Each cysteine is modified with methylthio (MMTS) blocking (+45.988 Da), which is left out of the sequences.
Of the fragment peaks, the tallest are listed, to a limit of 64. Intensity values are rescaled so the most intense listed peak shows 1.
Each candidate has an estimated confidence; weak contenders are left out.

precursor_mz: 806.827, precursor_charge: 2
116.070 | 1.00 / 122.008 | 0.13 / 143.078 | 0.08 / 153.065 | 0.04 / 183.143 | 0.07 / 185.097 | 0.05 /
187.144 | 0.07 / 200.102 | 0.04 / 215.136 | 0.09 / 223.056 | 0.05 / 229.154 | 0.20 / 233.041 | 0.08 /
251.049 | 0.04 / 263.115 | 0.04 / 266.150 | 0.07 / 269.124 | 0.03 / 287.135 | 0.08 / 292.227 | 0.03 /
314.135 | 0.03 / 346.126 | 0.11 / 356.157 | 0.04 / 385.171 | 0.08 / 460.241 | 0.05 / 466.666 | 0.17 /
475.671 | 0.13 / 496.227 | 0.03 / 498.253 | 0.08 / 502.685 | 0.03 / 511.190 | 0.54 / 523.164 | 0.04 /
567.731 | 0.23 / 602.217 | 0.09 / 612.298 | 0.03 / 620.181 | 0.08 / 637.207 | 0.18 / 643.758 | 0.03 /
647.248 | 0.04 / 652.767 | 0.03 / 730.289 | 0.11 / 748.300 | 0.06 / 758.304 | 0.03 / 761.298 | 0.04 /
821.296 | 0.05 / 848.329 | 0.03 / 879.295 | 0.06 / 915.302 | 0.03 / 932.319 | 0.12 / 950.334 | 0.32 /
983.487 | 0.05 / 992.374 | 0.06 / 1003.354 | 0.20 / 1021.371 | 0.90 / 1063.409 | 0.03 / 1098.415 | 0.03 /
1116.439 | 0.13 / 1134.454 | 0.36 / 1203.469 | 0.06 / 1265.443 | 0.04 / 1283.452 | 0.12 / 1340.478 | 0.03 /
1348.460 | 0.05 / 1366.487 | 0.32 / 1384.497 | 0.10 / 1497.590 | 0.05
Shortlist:
* AAGSSCNPSEALCTLP - 0.99
Elemental formula: C63H105N17O24S4 | Calculated mass: 1611.6401 Da | Intensity explained: 61% | Cleavages seen: 11 of 15 | Organism: Heligmosomoides polygyrus | Precursor neutral mass: 1611.639 Da | Cleavage: one end was not made by the enzyme
Peak identities: y(1) = 116.070 | y(2) = 229.154 | b(3) = 200.102 | b(4) = 287.135 | b(6) = 523.164 | b(7) = 637.207 | b(9) = 821.296 | b(10) = 950.334 | b(11) = 1021.371 | b(12) = 1134.454 | b(13) = 1283.452 | b(14) = 1384.497 | b(15) = 1497.590 | b(4)-H2O = 269.124 | b(5)-H2O = 356.157 | b(7)-NH3 = 620.181 | b(10)-H2O = 932.319 | b(11)-H2O = 1003.354 | b(12)-H2O = 1116.439 | b(13)-H2O = 1265.443 | b(14)-H2O = 1366.487 | int PSE = 314.135 | int PSEA = 385.171 | int PSEAL = 498.253 | int PSEALC = 647.248

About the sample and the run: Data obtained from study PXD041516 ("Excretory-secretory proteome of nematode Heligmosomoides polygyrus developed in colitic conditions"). The sample was taken from Heligmosomoides polygyrus bakeri. Recorded for this sample: material: excretory-secretory products; time: L4 stage (6 days post infection). Proteolysis: trypsin. Spectra from LTQ Orbitrap Elite.